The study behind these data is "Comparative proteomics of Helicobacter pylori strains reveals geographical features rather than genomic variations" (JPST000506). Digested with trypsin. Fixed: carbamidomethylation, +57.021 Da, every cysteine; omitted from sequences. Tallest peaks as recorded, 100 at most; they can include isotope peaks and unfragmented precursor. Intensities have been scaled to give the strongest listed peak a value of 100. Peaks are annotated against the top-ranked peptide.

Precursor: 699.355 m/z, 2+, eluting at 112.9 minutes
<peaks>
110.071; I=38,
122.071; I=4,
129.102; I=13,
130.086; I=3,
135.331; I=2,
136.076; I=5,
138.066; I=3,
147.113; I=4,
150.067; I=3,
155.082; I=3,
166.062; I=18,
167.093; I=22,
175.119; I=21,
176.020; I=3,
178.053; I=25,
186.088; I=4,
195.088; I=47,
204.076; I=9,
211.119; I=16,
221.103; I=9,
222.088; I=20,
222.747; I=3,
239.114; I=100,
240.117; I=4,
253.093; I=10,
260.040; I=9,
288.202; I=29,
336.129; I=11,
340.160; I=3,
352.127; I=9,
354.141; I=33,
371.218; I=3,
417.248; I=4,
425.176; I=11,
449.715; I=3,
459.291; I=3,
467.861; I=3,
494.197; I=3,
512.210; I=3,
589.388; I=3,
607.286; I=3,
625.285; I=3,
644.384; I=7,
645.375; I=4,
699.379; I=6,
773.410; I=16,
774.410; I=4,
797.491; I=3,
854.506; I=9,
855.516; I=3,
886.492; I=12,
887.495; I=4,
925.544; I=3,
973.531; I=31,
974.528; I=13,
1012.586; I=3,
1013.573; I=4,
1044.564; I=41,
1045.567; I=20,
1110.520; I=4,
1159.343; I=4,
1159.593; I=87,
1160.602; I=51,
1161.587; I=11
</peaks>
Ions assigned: y1 +R (175.119); y2 +I (288.202); y3 +E (417.248); y5 +NI (644.384); y6 +E (773.410); y7 +L (886.492); y8 +S (973.531); y9 +A (1044.564); y10 +D (1159.593); b2 +TH (239.114); b3 +D (354.141); b4 +A (425.176); b5 +S (512.210); b6 +L (625.285); b10 (1110.520); b2-H2O (221.103); b3-H2O (336.129); b5-H2O (494.197); b6-H2O (607.286); a2 (211.119); internal HD (253.093); imm(H) (110.071); b2 isotope (240.117); y6 isotope (774.410); y7 isotope (887.495); y8 isotope (974.528); y9 isotope (1045.567); y10 isotope (1160.602)
Top candidate: THDASLENIEIR
Confidence: 99%
Mods: none
Calculated monoisotopic mass: 1396.6947 Da
Explained intensity: 68%
Backbone bonds with an ion: 9 of 11
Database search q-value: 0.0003
Observed mass: 1396.695 Da